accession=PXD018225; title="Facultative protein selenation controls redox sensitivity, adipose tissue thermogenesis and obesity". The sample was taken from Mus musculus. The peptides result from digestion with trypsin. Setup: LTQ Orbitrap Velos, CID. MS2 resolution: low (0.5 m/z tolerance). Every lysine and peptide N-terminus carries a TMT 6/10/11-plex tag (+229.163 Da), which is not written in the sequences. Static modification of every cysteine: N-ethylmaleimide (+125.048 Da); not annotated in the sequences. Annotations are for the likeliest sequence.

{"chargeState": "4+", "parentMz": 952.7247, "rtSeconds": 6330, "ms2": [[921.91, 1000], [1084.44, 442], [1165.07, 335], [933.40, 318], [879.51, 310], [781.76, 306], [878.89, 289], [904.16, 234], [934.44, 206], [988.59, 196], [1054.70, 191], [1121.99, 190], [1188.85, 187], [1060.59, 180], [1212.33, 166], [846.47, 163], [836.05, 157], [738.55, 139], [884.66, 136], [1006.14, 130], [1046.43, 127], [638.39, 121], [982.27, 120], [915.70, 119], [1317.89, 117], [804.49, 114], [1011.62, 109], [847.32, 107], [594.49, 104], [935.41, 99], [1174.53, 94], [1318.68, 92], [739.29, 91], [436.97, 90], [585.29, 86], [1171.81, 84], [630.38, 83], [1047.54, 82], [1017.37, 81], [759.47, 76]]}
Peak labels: 436.97 b4²⁺, 630.38 y6 or a2, 738.55 b15³⁺, 759.47 y7, 781.76 b16³⁺, 836.05 b17³⁺, 846.47 y8, 847.32 y8 isotope, 878.89 b18³⁺, 921.91 b19³⁺, 933.40 y9, 934.44 y9 isotope, 1006.14 b13²⁺ or y18-NH3²⁺, 1017.37 b22³⁺, 1046.43 y10, 1047.54 y10 isotope, 1171.81 b16²⁺, 1174.53 y11, 1317.89 b18²⁺
Top candidate: AKVDEFPLCGHMVSDEYEQLSSEALEAAR
Probability correct: 0.99
Elemental formula: C160[13C]8H261N39[15N]2O55S2
Precursor error: +4.2 ppm
Explained intensity: 50%